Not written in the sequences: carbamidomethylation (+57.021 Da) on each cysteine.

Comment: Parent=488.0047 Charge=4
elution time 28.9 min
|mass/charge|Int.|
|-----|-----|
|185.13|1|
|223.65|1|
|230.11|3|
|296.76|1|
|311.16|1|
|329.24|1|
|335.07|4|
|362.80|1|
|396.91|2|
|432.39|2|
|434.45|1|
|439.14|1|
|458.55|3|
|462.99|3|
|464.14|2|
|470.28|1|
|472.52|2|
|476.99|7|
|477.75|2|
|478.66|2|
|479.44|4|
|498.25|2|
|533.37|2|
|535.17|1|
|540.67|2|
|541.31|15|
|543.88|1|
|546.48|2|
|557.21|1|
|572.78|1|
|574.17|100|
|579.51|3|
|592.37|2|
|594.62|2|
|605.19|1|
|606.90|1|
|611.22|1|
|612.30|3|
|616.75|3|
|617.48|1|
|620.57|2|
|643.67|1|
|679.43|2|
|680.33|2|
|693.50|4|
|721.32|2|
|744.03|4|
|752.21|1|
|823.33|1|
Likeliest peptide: TKVERFPDLAAEKECR (prob. 99%)
Mods: only the fixed ones | Elemental formula: C83H137N25O27S | Monoisotopic mass: 1947.9836 Da | Precursor error: +3.1 ppm | Intensity explained: 60% | Backbone bonds with an ion: 5 of 15 | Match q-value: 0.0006
Identified fragments: 230.11: b2, 335.07: y2, 541.31: y13^3, 574.17: y14^3, 579.51: b10^2, 721.32: y5

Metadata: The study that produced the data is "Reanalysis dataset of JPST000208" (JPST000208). Organism(s): Homo sapiens. Recorded for this sample: material: cultured cells; health: colorectal cancer; mixed cell lines: SW480 (non-metastatic) and SW620 (metastatic). The protease here was trypsin. Spectra from LTQ Orbitrap Velos. Fragment tolerance: 0.5 m/z.